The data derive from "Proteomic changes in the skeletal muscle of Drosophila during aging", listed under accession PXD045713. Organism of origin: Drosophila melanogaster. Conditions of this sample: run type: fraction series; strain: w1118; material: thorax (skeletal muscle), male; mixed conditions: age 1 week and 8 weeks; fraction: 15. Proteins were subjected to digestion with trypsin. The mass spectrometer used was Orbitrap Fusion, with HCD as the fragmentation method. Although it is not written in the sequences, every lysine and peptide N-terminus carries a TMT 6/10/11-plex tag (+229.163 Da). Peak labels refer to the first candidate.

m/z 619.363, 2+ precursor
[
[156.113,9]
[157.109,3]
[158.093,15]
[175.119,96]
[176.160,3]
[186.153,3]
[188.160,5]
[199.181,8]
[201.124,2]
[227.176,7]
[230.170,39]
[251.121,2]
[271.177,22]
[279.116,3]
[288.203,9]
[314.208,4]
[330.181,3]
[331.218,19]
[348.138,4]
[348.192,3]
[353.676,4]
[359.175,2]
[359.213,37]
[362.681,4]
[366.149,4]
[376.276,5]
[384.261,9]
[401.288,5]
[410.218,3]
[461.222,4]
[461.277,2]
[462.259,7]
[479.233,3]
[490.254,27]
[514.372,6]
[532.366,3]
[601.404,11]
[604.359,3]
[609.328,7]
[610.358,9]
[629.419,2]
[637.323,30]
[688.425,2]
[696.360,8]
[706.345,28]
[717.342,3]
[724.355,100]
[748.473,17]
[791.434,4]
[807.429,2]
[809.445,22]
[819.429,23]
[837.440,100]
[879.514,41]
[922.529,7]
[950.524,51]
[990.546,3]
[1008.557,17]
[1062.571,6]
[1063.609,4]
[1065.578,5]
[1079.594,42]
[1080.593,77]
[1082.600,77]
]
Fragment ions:
  175.119 y1+
  288.203 y2+
  401.288 y3+
  514.372 y4+
  601.404 y5+
  748.473 y6+
  879.514 y7+
  359.213 b1+
  490.254 b2+
  637.323 b3+
  724.355 b4+
  837.440 b5+
  950.524 b6+
  1063.609 b7+
  157.109 y1-H2O+
  158.093 y1-NH3+
  271.177 y2-NH3+
  384.261 y3-NH3+
  706.345 b4-H2O+
  819.429 b5-H2O+
  331.218 a1+
  462.259 a2+
  609.328 a3+
  696.360 a4+
  809.445 a5+
  922.529 a6+
  610.358 prec-H2O++
  199.181 LL-CO internal
  201.124 SL internal
  227.176 LL internal
  251.121 MF-CO internal
  279.116 MF internal
  314.208 SLL internal
  330.181 FSL-H2O internal
  348.138 MFS-H2O internal
  348.192 FSL internal
  366.149 MFS internal
  461.277 FSLL internal
  479.233 MFSL internal
  230.170 intact tag
Assignment: EMFSLLLR
How sure: 0.99
Backbone bonds with an ion: 7 of 7 | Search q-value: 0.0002 | Source protein: Ryanodine receptor (RyR, Q24498) | Residues: 2186-2193 | Protein's organism: Drosophila melanogaster | Observed mass: 1236.711 Da | Order not fixed by the main ion series: none